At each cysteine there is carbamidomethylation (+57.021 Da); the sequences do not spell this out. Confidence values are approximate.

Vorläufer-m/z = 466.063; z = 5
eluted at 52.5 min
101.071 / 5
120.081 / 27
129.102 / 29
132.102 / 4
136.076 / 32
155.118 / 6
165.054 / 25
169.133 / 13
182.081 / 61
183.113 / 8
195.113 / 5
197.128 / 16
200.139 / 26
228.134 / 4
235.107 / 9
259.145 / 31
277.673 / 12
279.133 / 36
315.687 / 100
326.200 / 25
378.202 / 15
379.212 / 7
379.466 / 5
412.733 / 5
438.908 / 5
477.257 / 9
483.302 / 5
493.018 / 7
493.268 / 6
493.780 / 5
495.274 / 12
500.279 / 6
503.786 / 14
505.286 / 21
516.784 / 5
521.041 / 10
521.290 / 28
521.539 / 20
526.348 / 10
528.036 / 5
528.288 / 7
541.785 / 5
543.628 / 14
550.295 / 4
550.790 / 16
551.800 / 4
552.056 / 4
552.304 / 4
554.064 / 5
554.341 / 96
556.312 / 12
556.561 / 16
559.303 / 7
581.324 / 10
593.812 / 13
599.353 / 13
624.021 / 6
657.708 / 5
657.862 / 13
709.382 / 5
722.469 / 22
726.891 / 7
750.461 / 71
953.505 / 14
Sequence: NLQTKIDAKKEQLADARRDL (near certain, 99%)
Theoretical neutral mass: 2325.2765 Da
Share of listed intensity explained: 22%
Backbone bonds with an ion: 10 of 19
Protein: DNA topoisomerase 1 (TOP1, P11387)
Residues: 646-665
Neutral mass: 2325.279 Da
Peptide ends: one end was not made by the enzyme
Residues the ladder does not order: N1-L2, A8-K9, E11-D15, A16-D19
Peak labels:
101.071: imm(Q)
132.102: y1
200.139: a2
228.134: b2
315.687: y5^2+
438.908: y11^3+
505.286: y13^3+
543.628: y14^3+
581.324: y15^3+
593.812: y10^2+
624.021: y16^3+
657.708: y17^3+
657.862: y11^2+

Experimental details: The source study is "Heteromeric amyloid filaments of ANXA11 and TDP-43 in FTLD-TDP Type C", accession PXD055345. The specimen is from Homo sapiens. Proteins were cut into peptides with chymotrypsin. The instrument was Q Exactive Plus, and the fragmentation method was HCD.